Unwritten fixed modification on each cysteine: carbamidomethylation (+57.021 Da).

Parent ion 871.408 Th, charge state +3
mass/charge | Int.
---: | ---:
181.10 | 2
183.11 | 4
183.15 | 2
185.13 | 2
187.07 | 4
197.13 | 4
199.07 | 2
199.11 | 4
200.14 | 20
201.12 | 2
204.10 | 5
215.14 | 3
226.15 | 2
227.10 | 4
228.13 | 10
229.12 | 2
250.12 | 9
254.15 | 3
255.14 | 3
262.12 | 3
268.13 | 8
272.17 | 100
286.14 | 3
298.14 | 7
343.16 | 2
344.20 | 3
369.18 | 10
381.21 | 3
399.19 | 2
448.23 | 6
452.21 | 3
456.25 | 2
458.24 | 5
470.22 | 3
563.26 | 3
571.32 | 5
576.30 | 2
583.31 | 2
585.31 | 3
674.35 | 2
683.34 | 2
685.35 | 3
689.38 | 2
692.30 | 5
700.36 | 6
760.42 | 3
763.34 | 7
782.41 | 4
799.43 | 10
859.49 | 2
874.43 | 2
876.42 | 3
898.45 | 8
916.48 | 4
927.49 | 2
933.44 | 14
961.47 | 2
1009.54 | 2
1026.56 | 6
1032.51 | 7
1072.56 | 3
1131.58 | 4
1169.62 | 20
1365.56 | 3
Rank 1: YGYPTADNNGIESVVVGLAEDWSR
Assignment confidence: good, 90%
Modified residues: none | Chemical formula: C115H170N30O40 | Matched intensity: 13% | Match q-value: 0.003 | Species: Aliivibrio salmonicida | Measured neutral mass: 2611.202 Da
Annotated peaks:
448.23 y3
563.26 y4
692.30 y5
763.34 y6
876.42 y7
933.44 y8
1032.51 y9
1131.58 y10
1365.56 b13-NH3

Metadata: The sample comes from Aliivibrio salmonicida LFI1238. Experimental condition: strain: LFI1238; medium: minimal medium with 1% beta-chitin as sole carbon source; time: mid-exponential phase. The peptides result from digestion with trypsin. Measured on Q Exactive (HCD).